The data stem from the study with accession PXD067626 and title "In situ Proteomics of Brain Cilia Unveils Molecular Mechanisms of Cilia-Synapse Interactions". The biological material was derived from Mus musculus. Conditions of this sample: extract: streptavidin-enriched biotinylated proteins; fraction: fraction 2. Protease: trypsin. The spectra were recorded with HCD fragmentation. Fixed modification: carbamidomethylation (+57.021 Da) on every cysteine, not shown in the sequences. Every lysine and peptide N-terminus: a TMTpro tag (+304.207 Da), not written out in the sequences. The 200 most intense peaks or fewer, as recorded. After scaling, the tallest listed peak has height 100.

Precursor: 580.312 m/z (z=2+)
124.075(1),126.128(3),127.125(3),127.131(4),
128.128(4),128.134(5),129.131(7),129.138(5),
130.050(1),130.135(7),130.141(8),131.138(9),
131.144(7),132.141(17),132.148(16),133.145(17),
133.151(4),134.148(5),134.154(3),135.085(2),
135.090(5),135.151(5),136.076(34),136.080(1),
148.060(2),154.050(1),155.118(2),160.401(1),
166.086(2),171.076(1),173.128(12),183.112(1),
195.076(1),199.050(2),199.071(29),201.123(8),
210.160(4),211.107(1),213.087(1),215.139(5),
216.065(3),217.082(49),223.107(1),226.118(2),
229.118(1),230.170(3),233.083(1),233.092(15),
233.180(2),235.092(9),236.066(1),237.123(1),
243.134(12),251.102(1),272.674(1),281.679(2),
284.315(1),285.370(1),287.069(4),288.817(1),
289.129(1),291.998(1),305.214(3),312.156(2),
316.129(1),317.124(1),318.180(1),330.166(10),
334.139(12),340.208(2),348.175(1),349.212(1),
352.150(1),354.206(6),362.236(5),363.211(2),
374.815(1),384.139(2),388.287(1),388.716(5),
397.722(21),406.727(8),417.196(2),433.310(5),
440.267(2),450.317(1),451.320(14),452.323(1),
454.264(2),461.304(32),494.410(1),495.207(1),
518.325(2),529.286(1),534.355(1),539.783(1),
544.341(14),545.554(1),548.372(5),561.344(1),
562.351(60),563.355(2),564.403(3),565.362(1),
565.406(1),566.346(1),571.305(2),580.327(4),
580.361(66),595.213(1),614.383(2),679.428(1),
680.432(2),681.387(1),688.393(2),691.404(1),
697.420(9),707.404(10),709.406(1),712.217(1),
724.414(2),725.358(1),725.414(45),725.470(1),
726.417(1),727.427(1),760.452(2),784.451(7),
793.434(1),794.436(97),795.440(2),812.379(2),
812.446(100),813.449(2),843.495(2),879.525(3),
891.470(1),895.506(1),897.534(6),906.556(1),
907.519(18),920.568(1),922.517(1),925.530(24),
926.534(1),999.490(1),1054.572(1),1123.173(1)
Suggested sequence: GVTYSLES
Posterior probability: 99%
Monoisotopic mass: 1158.6093 Da | Matched intensity: 73% | Bond coverage: 7 of 7 | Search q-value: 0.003 | Specificity: one end was not made by the enzyme
Fragment assignments: 126.128: reporter ion; 127.125: reporter ion; 127.131: reporter ion; 128.128: reporter ion; 128.134: reporter ion; 129.131: reporter ion; 129.138: reporter ion; 130.135: reporter ion; 130.141: reporter ion; 131.138: reporter ion; 131.144: reporter ion; 132.141: reporter ion; 132.148: reporter ion; 133.145: reporter ion; 133.151: reporter ion; 134.148: reporter ion; 134.154: reporter ion; 135.151: reporter ion; 136.076: imm(Y); 173.128: int(VT-CO); 183.112: int(VT-H2O); 201.123: int(VT); 215.139: int(LE-CO); 217.082: y(2)-H2O; 223.107: int(YS-CO); 233.092: int(YS-H2O); 235.092: y(2); 243.134: int(LE); 251.102: int(YS); 305.214: whole tag; 330.166: y(3)-H2O; 334.139: int(TYS-H2O); 348.175: y(3); 352.150: int(TYS); 362.236: b(1); 417.196: y(4)-H2O; 433.310: a(2); 461.304: b(2); 534.355: a(3); 544.341: b(3)-H2O; 562.351: b(3); 563.355: b(3) iso1; 571.305: parent-H2O^2+; 697.420: a(4); 707.404: b(4)-H2O; 725.414: b(4); 726.417: b(4) iso1; 784.451: a(5); 794.436: b(5)-H2O; 795.440: b(5)-H2O iso1; 812.446: b(5); 813.449: b(5) iso1; 897.534: a(6); 907.519: b(6)-H2O; 925.530: b(6); 926.534: b(6) iso1; 1054.572: b(7)